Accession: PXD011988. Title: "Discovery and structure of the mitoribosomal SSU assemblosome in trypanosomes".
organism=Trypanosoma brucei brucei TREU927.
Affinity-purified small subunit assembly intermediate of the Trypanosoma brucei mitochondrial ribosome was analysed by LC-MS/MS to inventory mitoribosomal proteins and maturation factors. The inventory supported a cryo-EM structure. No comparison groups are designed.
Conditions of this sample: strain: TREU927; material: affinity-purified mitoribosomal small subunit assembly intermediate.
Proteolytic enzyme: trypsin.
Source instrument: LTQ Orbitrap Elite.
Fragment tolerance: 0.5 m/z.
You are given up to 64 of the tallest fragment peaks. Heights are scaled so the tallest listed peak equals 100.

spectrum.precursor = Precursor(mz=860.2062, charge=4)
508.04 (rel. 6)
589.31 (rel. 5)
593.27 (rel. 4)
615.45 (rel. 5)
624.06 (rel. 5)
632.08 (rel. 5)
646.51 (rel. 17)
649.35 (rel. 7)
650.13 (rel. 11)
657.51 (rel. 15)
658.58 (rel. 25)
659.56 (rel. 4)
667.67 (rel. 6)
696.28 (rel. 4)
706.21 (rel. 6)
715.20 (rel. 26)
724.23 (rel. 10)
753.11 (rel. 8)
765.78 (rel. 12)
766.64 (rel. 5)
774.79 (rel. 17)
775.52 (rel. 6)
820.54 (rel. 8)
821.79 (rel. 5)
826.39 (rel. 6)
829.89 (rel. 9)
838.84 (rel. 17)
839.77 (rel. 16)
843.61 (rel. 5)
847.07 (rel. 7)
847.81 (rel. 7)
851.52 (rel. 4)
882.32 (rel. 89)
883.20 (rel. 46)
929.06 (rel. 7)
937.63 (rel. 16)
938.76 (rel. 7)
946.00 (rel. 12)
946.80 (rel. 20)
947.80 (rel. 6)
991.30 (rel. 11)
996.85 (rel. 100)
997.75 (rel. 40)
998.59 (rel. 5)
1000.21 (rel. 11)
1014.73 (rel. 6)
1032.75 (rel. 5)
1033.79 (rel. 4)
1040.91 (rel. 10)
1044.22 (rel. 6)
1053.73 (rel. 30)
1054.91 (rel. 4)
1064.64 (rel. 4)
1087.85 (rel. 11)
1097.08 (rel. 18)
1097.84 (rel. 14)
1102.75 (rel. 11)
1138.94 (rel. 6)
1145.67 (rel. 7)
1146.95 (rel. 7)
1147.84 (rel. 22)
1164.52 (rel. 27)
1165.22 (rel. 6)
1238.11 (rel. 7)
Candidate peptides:
1. LISHPQGVLSLTSLTQPC[Carbamidomethyl]MLAAHMVSLEYLK - high, 90%
Formula: C153H253N39O44S3; Calculated mass: 3436.7921 Da; Intensity explained: 30%; Bonds covered: 5 of 30; Protein match: [acyl-carrier-protein] S-malonyltransferase (Tb09.211.3020, Q38DK4); Position in protein: 93-123; Protein's organism: Trypanosoma brucei; Measured neutral mass: 3436.796 Da; Stretches of unproven order: L1-L11, T12-L14, P17-M24, V25-K31
Marked peaks: {"y17^2+ or y27^3+": 996.85, "y15^2+": 882.32, "b15^2+": 774.79, "b16^2+": 838.84, "y16^2+": 946.00, "b14^2+": 724.23, "b11": 1145.67, "y7": 851.52}